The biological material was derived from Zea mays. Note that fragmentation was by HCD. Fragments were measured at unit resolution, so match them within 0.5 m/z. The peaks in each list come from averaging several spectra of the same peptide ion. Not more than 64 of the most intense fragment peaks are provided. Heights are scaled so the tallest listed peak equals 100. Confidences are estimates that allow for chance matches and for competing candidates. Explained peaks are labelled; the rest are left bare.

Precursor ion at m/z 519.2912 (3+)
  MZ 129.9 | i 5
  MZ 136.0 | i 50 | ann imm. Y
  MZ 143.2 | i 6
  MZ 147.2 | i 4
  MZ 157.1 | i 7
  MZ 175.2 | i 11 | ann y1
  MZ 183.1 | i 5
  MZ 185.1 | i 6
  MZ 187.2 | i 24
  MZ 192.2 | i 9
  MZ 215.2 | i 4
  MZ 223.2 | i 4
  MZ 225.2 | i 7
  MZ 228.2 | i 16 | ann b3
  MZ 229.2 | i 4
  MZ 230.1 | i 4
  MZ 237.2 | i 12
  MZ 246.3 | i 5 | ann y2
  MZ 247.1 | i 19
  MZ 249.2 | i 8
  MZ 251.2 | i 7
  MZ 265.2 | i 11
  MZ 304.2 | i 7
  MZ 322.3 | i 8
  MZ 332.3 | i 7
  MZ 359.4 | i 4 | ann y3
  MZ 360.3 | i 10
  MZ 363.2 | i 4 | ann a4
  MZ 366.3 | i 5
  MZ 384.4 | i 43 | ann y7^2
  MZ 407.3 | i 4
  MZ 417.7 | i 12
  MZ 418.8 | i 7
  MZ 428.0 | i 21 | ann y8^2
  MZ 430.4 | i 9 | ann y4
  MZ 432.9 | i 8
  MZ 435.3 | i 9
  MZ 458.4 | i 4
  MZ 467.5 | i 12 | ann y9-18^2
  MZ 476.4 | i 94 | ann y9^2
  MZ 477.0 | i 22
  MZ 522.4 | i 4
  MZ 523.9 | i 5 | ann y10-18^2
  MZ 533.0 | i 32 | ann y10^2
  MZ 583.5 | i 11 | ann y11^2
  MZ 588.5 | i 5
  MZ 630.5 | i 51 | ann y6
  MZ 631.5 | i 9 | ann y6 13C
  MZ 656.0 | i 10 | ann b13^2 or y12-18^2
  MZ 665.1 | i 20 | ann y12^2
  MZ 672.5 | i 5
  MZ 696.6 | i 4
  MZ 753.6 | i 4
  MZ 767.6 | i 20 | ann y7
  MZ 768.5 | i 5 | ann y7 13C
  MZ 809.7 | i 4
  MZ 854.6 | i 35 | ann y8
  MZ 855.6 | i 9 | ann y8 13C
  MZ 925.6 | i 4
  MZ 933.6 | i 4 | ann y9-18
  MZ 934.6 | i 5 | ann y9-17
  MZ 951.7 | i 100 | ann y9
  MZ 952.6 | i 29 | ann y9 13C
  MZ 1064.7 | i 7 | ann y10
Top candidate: GGIYTLPSHLSALAR
P(correct): 99%
Chemical formula: C70H114N20O20 | Matched intensity: 69% | Bond coverage: 11 of 14 | Order taken from the database: G1-I3, L10-S11